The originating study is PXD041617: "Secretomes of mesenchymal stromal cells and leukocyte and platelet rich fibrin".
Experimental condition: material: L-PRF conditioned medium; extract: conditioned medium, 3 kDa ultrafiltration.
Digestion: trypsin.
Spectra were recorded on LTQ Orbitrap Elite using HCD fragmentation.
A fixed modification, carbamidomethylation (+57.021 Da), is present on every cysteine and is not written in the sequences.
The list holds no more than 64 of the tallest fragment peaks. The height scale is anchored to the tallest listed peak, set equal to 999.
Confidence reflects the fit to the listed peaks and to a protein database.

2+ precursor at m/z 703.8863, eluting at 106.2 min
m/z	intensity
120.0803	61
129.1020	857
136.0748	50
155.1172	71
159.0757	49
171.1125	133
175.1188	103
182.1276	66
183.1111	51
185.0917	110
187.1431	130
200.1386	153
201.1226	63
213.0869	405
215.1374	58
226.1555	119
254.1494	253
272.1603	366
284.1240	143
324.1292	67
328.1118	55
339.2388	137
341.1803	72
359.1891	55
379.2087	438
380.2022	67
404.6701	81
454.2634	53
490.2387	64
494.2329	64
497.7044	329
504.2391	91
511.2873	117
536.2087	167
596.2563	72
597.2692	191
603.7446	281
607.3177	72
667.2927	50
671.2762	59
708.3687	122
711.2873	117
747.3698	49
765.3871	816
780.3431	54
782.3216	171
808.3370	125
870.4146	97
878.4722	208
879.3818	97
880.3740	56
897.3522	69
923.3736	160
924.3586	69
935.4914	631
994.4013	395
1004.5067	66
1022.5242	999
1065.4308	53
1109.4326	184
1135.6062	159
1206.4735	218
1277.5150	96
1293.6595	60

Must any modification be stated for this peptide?
No, nothing to report.

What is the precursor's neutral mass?
1405.758 Da, the result of (m/z minus 1.00728) times 2.

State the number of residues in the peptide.
Residue count: 14.

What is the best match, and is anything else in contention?
LGTLSGIGTLDGFR, 0.99

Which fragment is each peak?
y1 = 175.12, y3 = 379.21, y4 = 494.23, y5 = 607.32, y6 = 708.37, y7 = 765.39, y8 = 878.47, y9 = 935.49, y10 = 1022.52, y11 = 1135.61, b2 = 171.11, b3 = 272.16, y7-H2O = 747.37, y10-H2O = 1004.51, b3-H2O = 254.15, b5-H2O = 454.26, b6-H2O = 511.29, int GT = 159.08, int LS-H2O = 183.11, int TL-CO = 187.14, int LS = 201.12, int TL = 215.14, int GTLS = 359.19, F immonium = 120.08

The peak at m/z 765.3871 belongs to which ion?
m/z 765.3871 corresponds to y7, i.e. the last 7 residues (GTLDGFR), charge 1+.

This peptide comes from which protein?
Fibrinogen alpha chain (FGA, P02671), residues 497 to 510.

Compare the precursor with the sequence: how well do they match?
theoretical_mz=703.8855; error=+1.1 ppm.

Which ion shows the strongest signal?
m/z 1022.5242 is assigned as y10, that is, the last 10 residues (SGIGTLDGFR), charge 1+.